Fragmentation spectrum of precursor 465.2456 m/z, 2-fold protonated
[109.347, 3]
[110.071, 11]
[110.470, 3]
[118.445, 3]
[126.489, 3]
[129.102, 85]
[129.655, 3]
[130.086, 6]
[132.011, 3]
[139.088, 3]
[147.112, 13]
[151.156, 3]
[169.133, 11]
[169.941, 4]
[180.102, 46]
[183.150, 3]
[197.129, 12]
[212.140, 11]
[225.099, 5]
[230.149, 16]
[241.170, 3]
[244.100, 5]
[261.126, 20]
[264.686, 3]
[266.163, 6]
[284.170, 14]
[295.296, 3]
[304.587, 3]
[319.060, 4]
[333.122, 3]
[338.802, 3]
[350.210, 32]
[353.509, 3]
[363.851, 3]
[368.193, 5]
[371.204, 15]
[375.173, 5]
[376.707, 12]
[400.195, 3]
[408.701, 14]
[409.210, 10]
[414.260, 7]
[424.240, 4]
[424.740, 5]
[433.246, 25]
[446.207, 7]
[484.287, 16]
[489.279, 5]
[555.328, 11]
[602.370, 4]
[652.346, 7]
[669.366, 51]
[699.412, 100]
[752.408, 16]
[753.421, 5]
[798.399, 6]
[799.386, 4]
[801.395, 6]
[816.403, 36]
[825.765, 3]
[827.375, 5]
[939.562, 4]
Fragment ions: {"y1 +K": 147.112, "y2 +H": 284.170, "y3 +S": 371.204, "y4 +L": 484.287, "y5 +A": 555.328, "y6 +N": 669.366, "y7 +M[Oxidation]": 816.403, "y7 2+": 408.701, "b2 +IM[Oxidation]": 261.126, "b3 +N": 375.173, "b4 +A": 446.207, "y1-H2O": 129.102, "y1-NH3": 130.086, "y2-H2O": 266.163, "y6-NH3": 652.346, "y7-CH4SO": 752.408, "y7-H2O": 798.399, "y7-CH4SO 2+": 376.707, "y7-NH3 2+": 400.195, "b2-CH4SO": 197.129, "precursor-CH4SO 2+": 433.246, "M[Oxidation]NA internal": 333.122, "immonium H": 110.071}
Assignment: IM[Oxidation]NALSHK (confidence 0.99)
Modified residues: oxidation on M2
Monoisotopic mass: 928.4800 Da
Precursor error: -3.6 ppm
Intensity explained: 53%
Bonds covered: 7 of 7
Protein match: Nesprin-1 (SYNE1, Q8NF91)
Protein positions: 4940-4947
Protein's organism: Homo sapiens
Observed mass: 928.477 Da
Stretches of unproven order: none

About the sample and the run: The sample originates from Homo sapiens. The peptides come from proteins digested with trypsin. Dissociation method: HCD.